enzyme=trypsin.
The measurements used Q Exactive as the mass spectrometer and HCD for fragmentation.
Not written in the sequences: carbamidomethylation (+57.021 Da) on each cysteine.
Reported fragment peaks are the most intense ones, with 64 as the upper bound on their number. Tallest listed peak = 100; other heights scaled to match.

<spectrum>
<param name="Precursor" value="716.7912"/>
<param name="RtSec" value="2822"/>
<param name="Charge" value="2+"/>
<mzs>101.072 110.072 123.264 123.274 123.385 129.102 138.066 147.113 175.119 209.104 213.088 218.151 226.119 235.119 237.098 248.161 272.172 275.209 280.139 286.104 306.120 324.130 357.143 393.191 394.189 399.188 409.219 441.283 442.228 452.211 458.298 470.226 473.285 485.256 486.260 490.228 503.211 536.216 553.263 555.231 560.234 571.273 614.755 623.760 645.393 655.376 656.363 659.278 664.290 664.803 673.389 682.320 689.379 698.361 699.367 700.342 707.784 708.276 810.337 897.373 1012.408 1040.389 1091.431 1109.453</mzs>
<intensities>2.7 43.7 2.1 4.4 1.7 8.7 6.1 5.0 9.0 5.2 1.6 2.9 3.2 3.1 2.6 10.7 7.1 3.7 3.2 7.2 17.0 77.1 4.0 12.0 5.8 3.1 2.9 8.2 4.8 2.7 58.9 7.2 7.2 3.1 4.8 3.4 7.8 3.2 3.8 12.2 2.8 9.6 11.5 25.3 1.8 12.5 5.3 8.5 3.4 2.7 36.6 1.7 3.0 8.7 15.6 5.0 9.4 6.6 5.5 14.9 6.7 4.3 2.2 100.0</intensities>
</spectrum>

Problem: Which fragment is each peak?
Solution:
mz,ion
110.072,immonium H
175.119,y1
209.104,internal-AH
213.088,internal-PD
235.119,internal-HP
306.120,b3-H2O
324.130,b3
357.143,internal-PDSG
393.191,y3
536.216,b5
555.231,y11^2
614.755,y12-H2O^2
623.760,y12^2
659.278,y13^2
707.784,precursor-H2O^2
708.276,precursor-NH3^2
810.337,y8
897.373,y9
1012.408,y10
1040.389,b11
1109.453,y11

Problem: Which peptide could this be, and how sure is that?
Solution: DAHPDSGGSTDSMR
Confidence: confident

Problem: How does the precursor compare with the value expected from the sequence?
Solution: Error in ppm: -0.4 (calculated m/z 716.7915).

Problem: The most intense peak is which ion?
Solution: It is y11 at m/z 1109.453: the last 11 residues (PDSGGSTDSMR), charge 1+.

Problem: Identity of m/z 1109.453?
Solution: Ion y11 is the peak at m/z 1109.453: the last 11 residues (PDSGGSTDSMR), charge 1+.